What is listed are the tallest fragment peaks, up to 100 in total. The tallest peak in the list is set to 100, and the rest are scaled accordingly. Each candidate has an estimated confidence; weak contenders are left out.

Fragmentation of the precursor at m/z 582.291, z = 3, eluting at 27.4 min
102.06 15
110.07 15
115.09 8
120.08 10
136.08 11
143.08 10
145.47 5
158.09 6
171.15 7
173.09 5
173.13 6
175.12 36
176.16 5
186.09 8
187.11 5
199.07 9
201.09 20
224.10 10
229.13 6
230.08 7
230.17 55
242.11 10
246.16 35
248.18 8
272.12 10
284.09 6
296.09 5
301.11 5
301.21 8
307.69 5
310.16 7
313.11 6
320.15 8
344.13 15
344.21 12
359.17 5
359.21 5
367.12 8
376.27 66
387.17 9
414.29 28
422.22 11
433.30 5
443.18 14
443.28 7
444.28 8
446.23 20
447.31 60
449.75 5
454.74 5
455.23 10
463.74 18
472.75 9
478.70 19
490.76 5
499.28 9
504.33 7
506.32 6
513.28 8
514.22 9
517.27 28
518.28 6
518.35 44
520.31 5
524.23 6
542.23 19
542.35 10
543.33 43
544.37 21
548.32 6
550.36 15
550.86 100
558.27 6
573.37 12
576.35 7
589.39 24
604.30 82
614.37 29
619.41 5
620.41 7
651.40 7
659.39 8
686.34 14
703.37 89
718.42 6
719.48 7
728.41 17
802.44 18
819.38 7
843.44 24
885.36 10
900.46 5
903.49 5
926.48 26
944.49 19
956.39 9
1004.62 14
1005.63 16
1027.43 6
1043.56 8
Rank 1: EHGFAPMDAAEAAAK(+229.16), almost certain
Mods: a TMT 6/10/11-plex tag on K15
Formula: C73[13C]4H118N19[15N]O24S
Matched intensity: 27%
Bonds covered: 9 of 14
Protein: Ketol-acid reductoisomerase (NADP(+)) (ilvC, A0A6P1ZGI2)
Position in protein: 58-72
Order not fixed by the main ion series: E1-A5, M7-D8
Interpreted peaks:
- 376.27: y1
- 447.31: y2
- 518.35: y3
- 589.39: y4
- 542.23: b5
- 320.15: b6^2
- 885.36: b8
- 443.18: b8^2
- 956.39: b9
- 478.70: b9^2
- 1027.43: b10
- 514.22: b10^2
- 524.23: b5-H2O
- 102.06: a1
- 272.12: internal-AAE
- 344.13: internal-PMD
- 110.07: immonium H
- 120.08: immonium F
- 230.17: intact tag

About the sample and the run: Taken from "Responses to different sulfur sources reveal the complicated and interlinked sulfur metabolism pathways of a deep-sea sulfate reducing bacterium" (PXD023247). In terms of species, the sample is from Oceanidesulfovibrio marinus. Conditions of this sample: run type: fraction series; strain: CS1; material: cells. Digestion: trypsin. MS instrument: Q Exactive Plus | fragmentation: HCD.